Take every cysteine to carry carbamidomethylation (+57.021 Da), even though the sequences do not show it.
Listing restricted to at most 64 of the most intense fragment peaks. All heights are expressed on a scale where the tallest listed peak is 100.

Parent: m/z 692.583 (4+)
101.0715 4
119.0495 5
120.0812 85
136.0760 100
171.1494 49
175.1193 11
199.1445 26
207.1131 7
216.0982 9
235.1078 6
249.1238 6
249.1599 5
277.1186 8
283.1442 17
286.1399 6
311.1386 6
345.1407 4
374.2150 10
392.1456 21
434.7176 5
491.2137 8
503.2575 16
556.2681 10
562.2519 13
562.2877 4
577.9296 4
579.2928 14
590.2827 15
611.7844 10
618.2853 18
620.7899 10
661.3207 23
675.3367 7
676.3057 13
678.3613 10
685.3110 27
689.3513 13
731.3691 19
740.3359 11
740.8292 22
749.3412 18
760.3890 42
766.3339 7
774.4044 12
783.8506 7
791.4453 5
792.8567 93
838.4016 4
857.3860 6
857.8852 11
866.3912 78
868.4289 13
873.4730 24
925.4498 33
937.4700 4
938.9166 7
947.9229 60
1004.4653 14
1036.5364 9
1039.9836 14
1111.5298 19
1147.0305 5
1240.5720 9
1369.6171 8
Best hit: VVFEDVAIYFSQEEWGHLDEAQR
Reliability: near certain
Lower-ranked matches: none in contention
Chemical formula: C126H179N31O40 | Monoisotopic mass: 2766.2926 Da | Intensity explained: 91% | Backbone bonds with an ion: 19 of 22
Assignments: 175.1193 is y1 | 374.2150 is y3 | 503.2575 is y4 | 618.2853 is y5 | 731.3691 is y6 | 868.4289 is y7 | 434.7176 is y7 2+ | 925.4498 is y8 | 1111.5298 is y9 | 556.2681 is y9 2+ | 1240.5720 is y10 | 620.7899 is y10 2+ | 1369.6171 is y11 | 685.3110 is y11 2+ | 749.3412 is y12 2+ | 792.8567 is y13 2+ | 866.3912 is y14 2+ | 577.9296 is y14 3+ | 947.9229 is y15 2+ | 1004.4653 is y16 2+ | 1039.9836 is y17 2+ | 1147.0305 is y19 2+ | 199.1445 is b2 | 590.2827 is b5 | 689.3513 is b6 | 760.3890 is b7 | 873.4730 is b8 | 1036.5364 is b9 | 611.7844 is y10-H2O 2+ | 676.3057 is y11-H2O 2+ | 740.3359 is y12-H2O 2+ | 740.8292 is y12-NH3 2+ | 783.8506 is y13-H2O 2+ | 857.3860 is y14-H2O 2+ | 857.8852 is y14-NH3 2+ | 938.9166 is y15-H2O 2+ | 171.1494 is a2 | 562.2877 is a5 | 207.1131 is internal FS-CO | 216.0982 is internal SQ | 235.1078 is internal FS | 249.1238 is internal FE-CO | 277.1186 is internal FE | 283.1442 is internal YF-CO | 286.1399 is internal DVA | 311.1386 is internal YF | 345.1407 is internal SQE | 392.1456 is internal FED | 491.2137 is internal VFED | 101.0715 is imm(Q) | 120.0812 is imm(F) | 136.0760 is imm(Y)

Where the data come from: In terms of species, the sample is from Homo sapiens. Sample details: strain: U2OS; material: cells; method: Q Exactive HF; fraction: F3. Spectra were acquired by HCD fragmentation.